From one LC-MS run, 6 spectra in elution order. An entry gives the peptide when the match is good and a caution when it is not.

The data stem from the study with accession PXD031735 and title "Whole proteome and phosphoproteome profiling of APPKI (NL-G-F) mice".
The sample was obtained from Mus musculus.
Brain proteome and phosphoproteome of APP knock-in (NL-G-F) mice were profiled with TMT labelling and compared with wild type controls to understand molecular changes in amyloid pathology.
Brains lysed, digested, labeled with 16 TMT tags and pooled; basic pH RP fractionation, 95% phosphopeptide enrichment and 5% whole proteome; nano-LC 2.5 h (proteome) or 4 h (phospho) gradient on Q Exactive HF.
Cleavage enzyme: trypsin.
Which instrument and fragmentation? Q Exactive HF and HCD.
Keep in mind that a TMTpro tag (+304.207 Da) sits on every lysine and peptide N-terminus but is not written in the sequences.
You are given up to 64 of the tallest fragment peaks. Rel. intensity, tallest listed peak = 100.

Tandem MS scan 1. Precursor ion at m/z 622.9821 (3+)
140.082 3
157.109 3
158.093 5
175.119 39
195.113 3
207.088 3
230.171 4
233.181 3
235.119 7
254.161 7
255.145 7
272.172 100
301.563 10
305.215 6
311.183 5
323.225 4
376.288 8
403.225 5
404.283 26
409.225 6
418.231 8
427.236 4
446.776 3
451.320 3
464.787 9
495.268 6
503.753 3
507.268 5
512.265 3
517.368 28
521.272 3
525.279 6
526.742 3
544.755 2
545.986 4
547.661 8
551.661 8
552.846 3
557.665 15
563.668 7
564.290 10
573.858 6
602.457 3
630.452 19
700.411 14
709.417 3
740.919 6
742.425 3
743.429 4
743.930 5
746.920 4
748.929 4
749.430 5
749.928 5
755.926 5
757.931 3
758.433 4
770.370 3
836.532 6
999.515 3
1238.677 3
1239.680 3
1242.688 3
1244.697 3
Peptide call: VLLHS[+79.9663]PGRPSS[+79.9663]PR (95%)
Precursor mass error: +0.3 ppm | Backbone bonds with an ion: 5 of 12 | Protein's organism: Mus musculus | Stretches of unproven order: H4-S11
Peak assignments:
140.082 3 ?
157.109 3 y1-H2O
158.093 5 y1-NH3
175.119 39 y1
195.113 3 ?
207.088 3 ?
230.171 4 ?
233.181 3 ?
235.119 7 ?
254.161 7 y2-H2O
255.145 7 y2-NH3
272.172 100 y2
301.563 10 ?
305.215 6 intact tag
311.183 5 internal PGR
323.225 4 ?
376.288 8 a1
403.225 5 ?
404.283 26 b1
409.225 6 ?
418.231 8 y8-H3PO4²⁺
427.236 4 ?
446.776 3 ?
451.320 3 ?
464.787 9 ?
495.268 6 internal PGRPS
503.753 3 ?
507.268 5 ?
512.265 3 ?
517.368 28 b2
521.272 3 ?
525.279 6 y5-H3PO4
526.742 3 ?
544.755 2 ?
545.986 4 ?
547.661 8 ?
551.661 8 ?
552.846 3 ?
557.665 15 ?
563.668 7 ?
564.290 10 ?
573.858 6 b8-H3PO4²⁺
602.457 3 a3
630.452 19 b3
700.411 14 ?
709.417 3 ?
740.919 6 ?
742.425 3 ?
743.429 4 ?
743.930 5 ?
746.920 4 ?
748.929 4 ?
749.430 5 ?
749.928 5 ?
755.926 5 ?
757.931 3 ?
758.433 4 ?
770.370 3 ?
836.532 6 b5-H3PO4
999.515 3 ?
1238.677 3 ?
1239.680 3 ?
1242.688 3 ?
1244.697 3 ?

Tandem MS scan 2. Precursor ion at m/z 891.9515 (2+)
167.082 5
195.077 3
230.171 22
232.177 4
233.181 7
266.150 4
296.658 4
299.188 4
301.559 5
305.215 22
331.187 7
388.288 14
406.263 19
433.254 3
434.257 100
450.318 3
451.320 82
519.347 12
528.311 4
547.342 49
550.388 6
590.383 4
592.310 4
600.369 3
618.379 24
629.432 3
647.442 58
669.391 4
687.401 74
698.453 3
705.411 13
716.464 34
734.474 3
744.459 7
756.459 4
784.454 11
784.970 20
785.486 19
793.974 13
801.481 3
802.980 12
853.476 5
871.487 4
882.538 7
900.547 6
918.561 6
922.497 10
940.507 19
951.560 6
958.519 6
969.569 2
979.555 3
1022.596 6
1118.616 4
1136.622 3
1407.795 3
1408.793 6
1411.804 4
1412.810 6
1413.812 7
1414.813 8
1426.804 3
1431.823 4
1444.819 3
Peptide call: EIAS[+79.9663]PSS[+79.9663]PVK (85%); or EIASPS[+79.9663]S[+79.9663]PVK (10%)
Same sequence; the site is what is uncertain.
Precursor mass error: +1.2 ppm | Backbone bonds with an ion: 6 of 9 | Protein's organism: Mus musculus | Stretches of unproven order: S4-S7
Peak assignments, taking the likeliest candidate:
167.082 5 ?
195.077 3 ?
230.171 22 ?
232.177 4 ?
233.181 7 ?
266.150 4 ?
296.658 4 ?
299.188 4 ?
301.559 5 ?
305.215 22 intact tag
331.187 7 ?
388.288 14 ?
406.263 19 a1
433.254 3 ?
434.257 100 b1
450.318 3 ?
451.320 82 y1
519.347 12 a2
528.311 4 ?
547.342 49 b2
550.388 6 y2
590.383 4 a3
592.310 4 ?
600.369 3 b3-H2O
618.379 24 b3
629.432 3 y3-H2O
647.442 58 y3
669.391 4 ?
687.401 74 b4-H3PO4
698.453 3 ?
705.411 13 ?
716.464 34 y4-H3PO4
734.474 3 ?
744.459 7 ?
756.459 4 ?
784.454 11 b5-H3PO4
784.970 20 ?
785.486 19 ?
793.974 13 ?
801.481 3 ?
802.980 12 ?
853.476 5 ?
871.487 4 b6-H3PO4
882.538 7 ?
900.547 6 y6-H3PO4
918.561 6 ?
922.497 10 ?
940.507 19 ?
951.560 6 ?
958.519 6 ?
969.569 2 ?
979.555 3 ?
1022.596 6 ?
1118.616 4 ?
1136.622 3 ?
1407.795 3 ?
1408.793 6 ?
1411.804 4 ?
1412.810 6 ?
1413.812 7 ?
1414.813 8 ?
1426.804 3 ?
1431.823 4 ?
1444.819 3 ?

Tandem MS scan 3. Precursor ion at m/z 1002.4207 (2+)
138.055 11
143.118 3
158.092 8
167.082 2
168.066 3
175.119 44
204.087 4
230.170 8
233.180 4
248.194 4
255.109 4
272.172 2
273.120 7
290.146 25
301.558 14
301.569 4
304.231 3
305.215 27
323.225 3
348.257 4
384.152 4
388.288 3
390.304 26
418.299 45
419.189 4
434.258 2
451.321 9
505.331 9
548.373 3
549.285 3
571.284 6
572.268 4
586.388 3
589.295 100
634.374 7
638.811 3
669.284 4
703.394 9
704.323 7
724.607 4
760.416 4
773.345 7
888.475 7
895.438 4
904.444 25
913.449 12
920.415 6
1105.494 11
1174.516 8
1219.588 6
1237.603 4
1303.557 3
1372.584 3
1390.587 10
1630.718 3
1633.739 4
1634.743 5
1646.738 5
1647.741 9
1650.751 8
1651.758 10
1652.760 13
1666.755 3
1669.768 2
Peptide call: ISES[+79.9663]GQFS[+79.9663]DGLEDR (99%)
Precursor mass error: +1.1 ppm | Backbone bonds with an ion: 8 of 13 | Protein's organism: Mus musculus | Stretches of unproven order: S4-S8, G10-L11
Peak assignments:
138.055 11 ?
143.118 3 ?
158.092 8 y1-NH3
167.082 2 ?
168.066 3 ?
175.119 44 y1
204.087 4 ?
230.170 8 ?
233.180 4 ?
248.194 4 ?
255.109 4 ?
272.172 2 ?
273.120 7 y2-NH3
290.146 25 y2
301.558 14 ?
301.569 4 ?
304.231 3 ?
305.215 27 intact tag
323.225 3 ?
348.257 4 ?
384.152 4 ?
388.288 3 ?
390.304 26 a1
418.299 45 b1
419.189 4 y3
434.258 2 ?
451.321 9 ?
505.331 9 b2
548.373 3 ?
549.285 3 ?
571.284 6 y5-H2O
572.268 4 y5-NH3
586.388 3 ?
589.295 100 y5
634.374 7 b3
638.811 3 ?
669.284 4 ?
703.394 9 b4-H3PO4
704.323 7 y6
724.607 4 ?
760.416 4 b5-H3PO4
773.345 7 y7-H3PO4
888.475 7 b6-H3PO4
895.438 4 ?
904.444 25 ?
913.449 12 ?
920.415 6 y8-H3PO4
1105.494 11 y10-H3PO4
1174.516 8 ?
1219.588 6 ?
1237.603 4 ?
1303.557 3 ?
1372.584 3 ?
1390.587 10 ?
1630.718 3 ?
1633.739 4 ?
1634.743 5 ?
1646.738 5 ?
1647.741 9 ?
1650.751 8 ?
1651.758 10 ?
1652.760 13 ?
1666.755 3 ?
1669.768 2 ?

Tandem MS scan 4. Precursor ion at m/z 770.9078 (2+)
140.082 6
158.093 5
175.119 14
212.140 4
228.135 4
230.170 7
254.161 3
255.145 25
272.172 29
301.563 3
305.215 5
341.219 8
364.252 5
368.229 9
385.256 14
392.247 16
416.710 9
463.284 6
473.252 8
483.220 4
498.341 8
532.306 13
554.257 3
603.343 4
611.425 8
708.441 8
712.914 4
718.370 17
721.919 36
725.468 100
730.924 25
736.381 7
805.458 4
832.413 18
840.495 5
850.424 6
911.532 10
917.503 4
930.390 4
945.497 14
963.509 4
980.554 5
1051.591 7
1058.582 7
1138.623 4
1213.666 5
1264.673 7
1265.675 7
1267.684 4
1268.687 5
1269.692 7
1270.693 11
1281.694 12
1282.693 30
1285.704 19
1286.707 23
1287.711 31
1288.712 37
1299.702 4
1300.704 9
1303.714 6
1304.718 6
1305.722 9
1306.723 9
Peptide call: SAS[+79.9663]ADNLILPR (99%)
Precursor mass error: +1.8 ppm | Backbone bonds with an ion: 10 of 10 | Protein's organism: Mus musculus | Stretches of unproven order: none
Peak assignments:
140.082 6 ?
158.093 5 y1-NH3
175.119 14 y1
212.140 4 ?
228.135 4 internal NL
230.170 7 ?
254.161 3 y2-H2O
255.145 25 y2-NH3
272.172 29 y2
301.563 3 ?
305.215 5 intact tag
341.219 8 internal NLI
364.252 5 a1
368.229 9 y3-NH3
385.256 14 y3
392.247 16 b1
416.710 9 ?
463.284 6 b2
473.252 8 ?
483.220 4 ?
498.341 8 y4
532.306 13 b3-H3PO4
554.257 3 ?
603.343 4 b4-H3PO4
611.425 8 y5
708.441 8 y6-NH3
712.914 4 ?
718.370 17 b5-H3PO4
721.919 36 p-H3PO4²⁺
725.468 100 y6
730.924 25 ?
736.381 7 ?
805.458 4 ?
832.413 18 b6-H3PO4
840.495 5 y7
850.424 6 ?
911.532 10 y8
917.503 4 ?
930.390 4 b6
945.497 14 b7-H3PO4
963.509 4 ?
980.554 5 y9-H3PO4
1051.591 7 y10-H3PO4
1058.582 7 b8-H3PO4
1138.623 4 ?
1213.666 5 ?
1264.673 7 ?
1265.675 7 ?
1267.684 4 ?
1268.687 5 ?
1269.692 7 ?
1270.693 11 ?
1281.694 12 ?
1282.693 30 ?
1285.704 19 ?
1286.707 23 ?
1287.711 31 ?
1288.712 37 ?
1299.702 4 ?
1300.704 9 ?
1303.714 6 ?
1304.718 6 ?
1305.722 9 ?
1306.723 9 ?

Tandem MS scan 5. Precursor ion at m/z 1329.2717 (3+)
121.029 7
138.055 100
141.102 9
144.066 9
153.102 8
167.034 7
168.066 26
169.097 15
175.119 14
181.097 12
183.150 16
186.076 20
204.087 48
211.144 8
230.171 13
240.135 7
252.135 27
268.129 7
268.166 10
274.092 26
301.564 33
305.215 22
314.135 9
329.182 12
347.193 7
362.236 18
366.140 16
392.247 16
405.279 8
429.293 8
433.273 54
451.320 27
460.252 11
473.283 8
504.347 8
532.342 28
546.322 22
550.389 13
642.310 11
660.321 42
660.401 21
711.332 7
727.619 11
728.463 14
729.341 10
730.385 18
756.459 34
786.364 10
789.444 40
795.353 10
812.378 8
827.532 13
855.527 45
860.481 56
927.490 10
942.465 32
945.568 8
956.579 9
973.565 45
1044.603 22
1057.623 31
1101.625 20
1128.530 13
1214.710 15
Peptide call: GPSPLVTM[+15.9949]T[+79.9663]PAVPAVT[+79.9663]PVDEESSDGEPDQEAVQR (35%); or GPSPLVTM[+15.9949]T[+79.9663]PAVPAVTPVDEESS[+79.9663]DGEPDQEAVQR (20%); or GPSPLVTM[+15.9949]T[+79.9663]PAVPAVTPVDEES[+79.9663]SDGEPDQEAVQR (20%); or anything else (25%)
Same sequence; the site is what is uncertain.
Peak assignments, taking the likeliest candidate:
121.029 7 ?
138.055 100 ?
141.102 9 ?
144.066 9 ?
153.102 8 ?
167.034 7 ?
168.066 26 ?
169.097 15 ?
175.119 14 y1
181.097 12 ?
183.150 16 ?
186.076 20 ?
204.087 48 ?
211.144 8 ?
230.171 13 ?
240.135 7 ?
252.135 27 ?
268.129 7 ?
268.166 10 ?
274.092 26 ?
301.564 33 ?
305.215 22 intact tag
314.135 9 ?
329.182 12 ?
347.193 7 ?
362.236 18 b1
366.140 16 ?
392.247 16 ?
405.279 8 ?
429.293 8 ?
433.273 54 ?
451.320 27 ?
460.252 11 ?
473.283 8 y4
504.347 8 ?
532.342 28 ?
546.322 22 b3
550.389 13 ?
642.310 11 ?
660.321 42 ?
660.401 21 ?
711.332 7 ?
727.619 11 ?
728.463 14 a5
729.341 10 ?
730.385 18 y6
756.459 34 b5
786.364 10 ?
789.444 40 ?
795.353 10 ?
812.378 8 ?
827.532 13 a6
855.527 45 b6
860.481 56 ?
927.490 10 ?
942.465 32 y8
945.568 8 ?
956.579 9 b7
973.565 45 ?
1044.603 22 ?
1057.623 31 ?
1101.625 20 ?
1128.530 13 y10
1214.710 15 ?

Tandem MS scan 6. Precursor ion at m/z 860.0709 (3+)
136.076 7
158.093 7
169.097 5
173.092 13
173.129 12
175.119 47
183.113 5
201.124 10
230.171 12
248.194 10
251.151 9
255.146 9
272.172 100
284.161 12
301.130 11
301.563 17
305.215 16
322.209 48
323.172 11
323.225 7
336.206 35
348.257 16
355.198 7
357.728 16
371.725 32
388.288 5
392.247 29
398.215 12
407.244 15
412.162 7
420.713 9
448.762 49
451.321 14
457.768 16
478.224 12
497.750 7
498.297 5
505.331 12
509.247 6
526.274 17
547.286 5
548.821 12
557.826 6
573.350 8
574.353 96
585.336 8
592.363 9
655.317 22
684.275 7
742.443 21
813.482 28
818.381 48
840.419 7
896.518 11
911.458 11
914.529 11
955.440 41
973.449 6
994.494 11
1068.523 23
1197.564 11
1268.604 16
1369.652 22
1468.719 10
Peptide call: SLS[+79.9663]PAATVTAELHYEQGS[+79.9663]PR (99%)
Precursor mass error: +2.7 ppm | Backbone bonds with an ion: 6 of 19 | Protein's organism: Mus musculus | Stretches of unproven order: S3-A5, T7-S18
Peak assignments:
136.076 7 immonium Y
158.093 7 y1-NH3
169.097 5 internal PA
173.092 13 internal AT
173.129 12 internal TV-CO
175.119 47 y1
183.113 5 internal TV-H2O
201.124 10 internal TV
230.171 12 ?
248.194 10 ?
251.151 9 internal LH
255.146 9 y2-NH3
272.172 100 y2
284.161 12 ?
301.130 11 internal HY
301.563 17 ?
305.215 16 intact tag
322.209 48 ?
323.172 11 ?
323.225 7 ?
336.206 35 ?
348.257 16 ?
355.198 7 ?
357.728 16 ?
371.725 32 ?
388.288 5 ?
392.247 29 b1
398.215 12 y4-H3PO4
407.244 15 ?
412.162 7 ?
420.713 9 ?
448.762 49 ?
451.321 14 ?
457.768 16 ?
478.224 12 y8-H3PO4²⁺
497.750 7 ?
498.297 5 ?
505.331 12 b2
509.247 6 ?
526.274 17 y5-H3PO4
547.286 5 ?
548.821 12 ?
557.826 6 ?
573.350 8 ?
574.353 96 b3-H3PO4
585.336 8 ?
592.363 9 ?
655.317 22 y6-H3PO4
684.275 7 ?
742.443 21 b5-H3PO4
813.482 28 b6-H3PO4
818.381 48 y7-H3PO4
840.419 7 b5
896.518 11 ?
911.458 11 b6
914.529 11 b7-H3PO4
955.440 41 y8-H3PO4
973.449 6 ?
994.494 11 b7-H2O
1068.523 23 y9-H3PO4
1197.564 11 y10-H3PO4
1268.604 16 y11-H3PO4
1369.652 22 y12-H3PO4
1468.719 10 y13-H3PO4